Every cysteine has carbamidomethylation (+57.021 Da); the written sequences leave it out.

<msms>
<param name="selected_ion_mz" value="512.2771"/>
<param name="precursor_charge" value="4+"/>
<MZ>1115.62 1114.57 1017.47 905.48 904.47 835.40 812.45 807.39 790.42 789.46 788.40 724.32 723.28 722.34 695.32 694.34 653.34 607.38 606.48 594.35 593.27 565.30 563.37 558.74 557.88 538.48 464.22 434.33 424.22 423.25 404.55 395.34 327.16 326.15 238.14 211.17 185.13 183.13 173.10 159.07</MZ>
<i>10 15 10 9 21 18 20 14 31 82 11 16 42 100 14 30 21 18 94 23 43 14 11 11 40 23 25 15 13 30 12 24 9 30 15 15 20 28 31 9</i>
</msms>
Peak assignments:
* 238.14 = b2
* 395.34 = y6 2+
* 404.55 = y10 3+
* 434.33 = y3
* 464.22 = b4
* 557.88 = y9 2+
* 563.37 = y4
* 593.27 = b5
* 594.35 = b5 isotope
* 606.48 = y10 2+
* 694.34 = a6
* 722.34 = b6
* 723.28 = b6 isotope
* 789.46 = y6
* 790.42 = y6 isotope
* 807.39 = a7 or b14 2+
* 835.40 = b7
* 904.47 = y7
* 905.48 = y7 isotope
* 1017.47 = y8
* 1114.57 = y9
* 1115.62 = y9 isotope
Top candidate: R[Label:13C(6)15N(4)]APEEELPPLDPEEIR[Label:13C(6)15N(4)]K[Label:13C(6)15N(2)] (near certain, 99%)
Modified residues: a heavy SILAC label on R1, a heavy SILAC label on R16 and a heavy SILAC label on K17 | Calculated monoisotopic mass: 2045.0788 Da | Bonds covered: 11 of 16 | Protein: Ribonucleoprotein PTB-binding 1 (RAVER1, Q8IY67) | Residues the ladder does not order: R1-A2, P3-E4, P12-E13, I15-K17

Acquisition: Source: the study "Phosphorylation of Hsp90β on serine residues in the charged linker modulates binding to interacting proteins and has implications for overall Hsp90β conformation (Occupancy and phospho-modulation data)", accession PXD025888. Material from Homo sapiens was analysed. What were the spectra measured on? Orbitrap Fusion. MS2 resolution: low (0.5 m/z tolerance).